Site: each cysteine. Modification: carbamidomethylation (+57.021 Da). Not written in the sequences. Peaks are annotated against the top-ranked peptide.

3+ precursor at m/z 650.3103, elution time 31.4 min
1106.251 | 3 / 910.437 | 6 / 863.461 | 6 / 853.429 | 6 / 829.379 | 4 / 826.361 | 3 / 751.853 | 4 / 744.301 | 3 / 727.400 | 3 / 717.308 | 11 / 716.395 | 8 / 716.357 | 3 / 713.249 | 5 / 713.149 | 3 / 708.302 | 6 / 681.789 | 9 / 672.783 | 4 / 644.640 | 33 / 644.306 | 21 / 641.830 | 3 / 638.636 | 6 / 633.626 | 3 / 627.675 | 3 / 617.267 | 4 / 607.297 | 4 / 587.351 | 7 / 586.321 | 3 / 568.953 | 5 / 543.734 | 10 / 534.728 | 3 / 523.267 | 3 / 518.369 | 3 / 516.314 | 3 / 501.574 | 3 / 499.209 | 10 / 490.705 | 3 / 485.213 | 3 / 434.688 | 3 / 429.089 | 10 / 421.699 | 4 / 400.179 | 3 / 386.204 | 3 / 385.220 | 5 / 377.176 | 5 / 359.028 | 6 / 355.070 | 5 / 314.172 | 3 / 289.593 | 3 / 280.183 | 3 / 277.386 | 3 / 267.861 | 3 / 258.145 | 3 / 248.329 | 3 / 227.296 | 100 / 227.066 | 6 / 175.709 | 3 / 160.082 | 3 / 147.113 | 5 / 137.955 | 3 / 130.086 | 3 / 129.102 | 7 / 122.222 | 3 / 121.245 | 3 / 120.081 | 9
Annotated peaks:
120.081,immonium F
129.102,y(1)-H2O
130.086,y(1)-NH3
147.113,y(1)
227.066,b(2)-H2O
258.145,y(2)-NH3
314.172,internal EAL
385.220,y(3)-H2O
386.204,y(3)-NH3
400.179,b(7)++
434.688,b(8)-H2O++
499.209,b(9)-H2O++
516.314,y(4)
523.267,y(9)-H2O++
534.728,b(10)-H2O++
543.734,b(10)++
568.953,y(15)+++
587.351,y(5)
607.297,y(16)+++
617.267,b(11)++
644.306,parent-H2O+++
644.640,parent-NH3+++
672.783,b(12)-H2O++
681.789,b(12)++
708.302,b(13)-H2O++
716.395,y(6)
717.308,b(13)++
863.461,y(7)
910.437,y(16)++
Best candidate: EDGGFRHSEAFEALQQK
Estimated confidence: fairly high
Formula: C84H125N25O29 | Theoretical neutral mass: 1947.9075 Da | Mass error: +0.8 ppm | Bonds covered: 8 of 16 | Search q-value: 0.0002 | Protein: Cytoskeleton-associated protein 4 (CKAP4, Q07065) | Residues: 389-405

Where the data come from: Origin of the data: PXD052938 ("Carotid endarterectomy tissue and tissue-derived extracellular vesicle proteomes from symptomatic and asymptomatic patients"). Species sampled: Homo sapiens. The digestion used trypsin. Instrument: Orbitrap Exploris 480; fragmentation: HCD.